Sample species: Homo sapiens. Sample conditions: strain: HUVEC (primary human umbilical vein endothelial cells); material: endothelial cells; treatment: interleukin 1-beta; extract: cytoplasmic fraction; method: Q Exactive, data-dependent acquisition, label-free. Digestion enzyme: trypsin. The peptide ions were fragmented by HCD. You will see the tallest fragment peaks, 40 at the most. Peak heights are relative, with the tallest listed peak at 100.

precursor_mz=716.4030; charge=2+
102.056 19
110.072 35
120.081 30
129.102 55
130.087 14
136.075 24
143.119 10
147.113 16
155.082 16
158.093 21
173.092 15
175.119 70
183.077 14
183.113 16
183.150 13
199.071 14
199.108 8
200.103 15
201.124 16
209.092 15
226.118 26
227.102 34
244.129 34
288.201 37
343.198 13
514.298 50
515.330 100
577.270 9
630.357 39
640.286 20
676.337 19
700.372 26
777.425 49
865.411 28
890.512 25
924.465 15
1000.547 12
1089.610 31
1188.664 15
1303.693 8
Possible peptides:
1. KDVAQIFN[Deamidated]NILR (confidence 98%)
Modified residues: deamidation on N8
Molecular formula: C64H106N18O19
Bond coverage: 9 of 11
Protein: Calcium-binding protein 39 (CAB39, Q9Y376)
Taxon: Homo sapiens
Precursor neutral mass: 1430.791 Da
Peaks accounted for:
120.081 Imm-F
158.093 y1-NH3
175.119 y1
200.103 internal AQ
226.118 b2-H2O
227.102 b2-NH3
244.129 b2
288.201 y2
343.198 b3
515.330 y4
630.357 y5
777.425 y6
890.512 y7
1089.610 y9
1188.664 y10
1303.693 y11